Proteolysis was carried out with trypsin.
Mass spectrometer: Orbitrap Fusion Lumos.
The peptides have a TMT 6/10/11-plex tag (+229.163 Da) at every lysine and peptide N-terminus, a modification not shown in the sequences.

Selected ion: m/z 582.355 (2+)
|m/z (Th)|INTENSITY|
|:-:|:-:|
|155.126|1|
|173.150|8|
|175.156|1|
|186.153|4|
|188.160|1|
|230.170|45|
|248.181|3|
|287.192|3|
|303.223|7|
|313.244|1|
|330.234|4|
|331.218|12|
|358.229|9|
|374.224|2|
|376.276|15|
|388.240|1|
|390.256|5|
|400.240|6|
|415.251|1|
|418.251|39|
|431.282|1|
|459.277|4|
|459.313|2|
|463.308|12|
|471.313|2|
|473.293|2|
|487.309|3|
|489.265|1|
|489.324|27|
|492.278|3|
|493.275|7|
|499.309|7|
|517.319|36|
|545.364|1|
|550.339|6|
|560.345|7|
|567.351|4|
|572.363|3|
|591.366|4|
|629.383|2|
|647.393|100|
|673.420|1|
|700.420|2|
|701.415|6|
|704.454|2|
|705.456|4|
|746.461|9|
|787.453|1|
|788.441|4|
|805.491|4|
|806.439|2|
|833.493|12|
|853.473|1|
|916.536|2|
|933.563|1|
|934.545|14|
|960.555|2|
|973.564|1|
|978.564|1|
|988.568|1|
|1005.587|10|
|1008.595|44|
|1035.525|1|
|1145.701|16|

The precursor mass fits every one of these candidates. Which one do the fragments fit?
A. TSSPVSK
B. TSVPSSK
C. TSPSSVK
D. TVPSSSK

B = TSVPSSK.

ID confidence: firm, 99%
Peaks accounted for:
376.276 y1 +K
463.308 y2 +S
550.339 y3 +S
647.393 y4 +P
746.461 y5 +V
833.493 y6 +S
331.218 b1 +T
418.251 b2 +S
517.319 b3 +V
788.441 b6 +PSS
629.383 y4-H2O
400.240 b2-H2O
499.309 b3-H2O
303.223 a1
390.256 a2
489.324 a3
230.170 tag ion